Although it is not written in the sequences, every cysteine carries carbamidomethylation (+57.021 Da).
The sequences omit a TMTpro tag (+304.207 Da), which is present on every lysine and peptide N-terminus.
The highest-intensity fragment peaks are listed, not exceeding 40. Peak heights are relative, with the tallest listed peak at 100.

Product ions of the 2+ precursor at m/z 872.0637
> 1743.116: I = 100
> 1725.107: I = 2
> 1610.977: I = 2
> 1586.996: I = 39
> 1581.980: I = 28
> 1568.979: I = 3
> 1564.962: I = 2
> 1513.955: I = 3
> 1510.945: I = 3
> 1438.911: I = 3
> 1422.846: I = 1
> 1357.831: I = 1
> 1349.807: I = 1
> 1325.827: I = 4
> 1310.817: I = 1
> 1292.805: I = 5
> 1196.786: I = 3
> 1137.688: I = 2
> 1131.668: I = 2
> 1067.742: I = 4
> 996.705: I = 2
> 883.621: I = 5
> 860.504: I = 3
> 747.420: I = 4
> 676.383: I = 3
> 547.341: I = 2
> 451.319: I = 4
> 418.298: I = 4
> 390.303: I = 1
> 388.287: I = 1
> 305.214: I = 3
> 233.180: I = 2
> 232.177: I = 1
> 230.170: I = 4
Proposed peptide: IEEAIKK (0.60) / LEEALKK (0.30) / LEEAIKK (0.05)
These differ only by I and L, which have the same mass.
Observed mass: 1742.113 Da
Peak identities under the best match:
> 1743.116: I = 100 <prec>
> 1725.107: I = 2 <?>
> 1610.977: I = 2 <?>
> 1586.996: I = 39 <?>
> 1581.980: I = 28 <?>
> 1568.979: I = 3 <?>
> 1564.962: I = 2 <?>
> 1513.955: I = 3 <?>
> 1510.945: I = 3 <?>
> 1438.911: I = 3 <?>
> 1422.846: I = 1 <?>
> 1357.831: I = 1 <?>
> 1349.807: I = 1 <?>
> 1325.827: I = 4 <y6>
> 1310.817: I = 1 <?>
> 1292.805: I = 5 <b6>
> 1196.786: I = 3 <y5>
> 1137.688: I = 2 <?>
> 1131.668: I = 2 <?>
> 1067.742: I = 4 <y4>
> 996.705: I = 2 <y3>
> 883.621: I = 5 <y2>
> 860.504: I = 3 <b5>
> 747.420: I = 4 <b4>
> 676.383: I = 3 <b3>
> 547.341: I = 2 <b2>
> 451.319: I = 4 <y1>
> 418.298: I = 4 <b1>
> 390.303: I = 1 <a1>
> 388.287: I = 1 <?>
> 305.214: I = 3 <intact tag>
> 233.180: I = 2 <?>
> 232.177: I = 1 <?>
> 230.170: I = 4 <?>

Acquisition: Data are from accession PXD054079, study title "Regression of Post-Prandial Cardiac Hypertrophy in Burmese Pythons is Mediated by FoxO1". The material is from Python bivittatus. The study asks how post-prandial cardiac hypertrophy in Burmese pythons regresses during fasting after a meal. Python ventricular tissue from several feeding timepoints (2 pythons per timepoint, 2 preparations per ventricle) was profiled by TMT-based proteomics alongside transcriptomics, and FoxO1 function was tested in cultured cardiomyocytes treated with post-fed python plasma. Sample conditions: material: heart ventricle tissue; mixed: pooled feeding timepoints (TMT multiplex). Digest: trypsin. The data come from Q Exactive HF-X. Peaks come from MaxQuant's processed lists, in which most multiply charged fragments are given as 1+.